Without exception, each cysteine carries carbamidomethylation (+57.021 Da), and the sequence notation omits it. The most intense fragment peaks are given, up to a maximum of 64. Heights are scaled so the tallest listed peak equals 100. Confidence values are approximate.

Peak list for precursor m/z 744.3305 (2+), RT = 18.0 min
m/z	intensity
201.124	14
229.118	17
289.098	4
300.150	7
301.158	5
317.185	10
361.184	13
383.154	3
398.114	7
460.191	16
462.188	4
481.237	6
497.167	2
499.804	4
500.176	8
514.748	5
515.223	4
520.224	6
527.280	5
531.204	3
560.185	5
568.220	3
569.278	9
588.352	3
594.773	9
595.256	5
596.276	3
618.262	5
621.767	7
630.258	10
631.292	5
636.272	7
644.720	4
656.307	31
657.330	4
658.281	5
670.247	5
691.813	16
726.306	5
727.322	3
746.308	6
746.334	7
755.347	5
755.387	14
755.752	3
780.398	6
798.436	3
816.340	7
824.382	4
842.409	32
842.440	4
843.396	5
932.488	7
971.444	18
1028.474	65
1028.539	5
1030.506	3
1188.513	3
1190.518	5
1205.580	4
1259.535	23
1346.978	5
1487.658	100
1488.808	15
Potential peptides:
1. DLACGESVSAHGER (prob. 0.99)
Modifications: only the fixed ones; Molecular formula: C58H94N20O24S; Explained intensity: 60%; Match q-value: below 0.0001; Protein match: Altronate dehydratase (uxaA, A0A0H3C6Y0); Species: Caulobacter vibrioides; Neutral mass: 1486.646 Da; Order not shown by the fragments: D1-L2, A10-H11, G12-R14
Peak annotations: y3 at 361.184, y5 at 569.278, y6 at 656.307, y7 at 755.387, y8 at 842.409, y9 at 971.444, y10 at 1028.474, y10²⁺ at 514.748, y11 at 1188.513, y12 at 1259.535, b2 at 229.118, b3 at 300.150, b4 at 460.191, y12-NH3²⁺ at 621.767, a2 at 201.124, parent at 1487.658, int(ACG) at 289.098

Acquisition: The sample derives from Caulobacter vibrioides NA1000. Sample details: strain: NA1000; material: whole cells. Peptides were produced with trypsin as the protease. Source instrument: timsTOF Pro.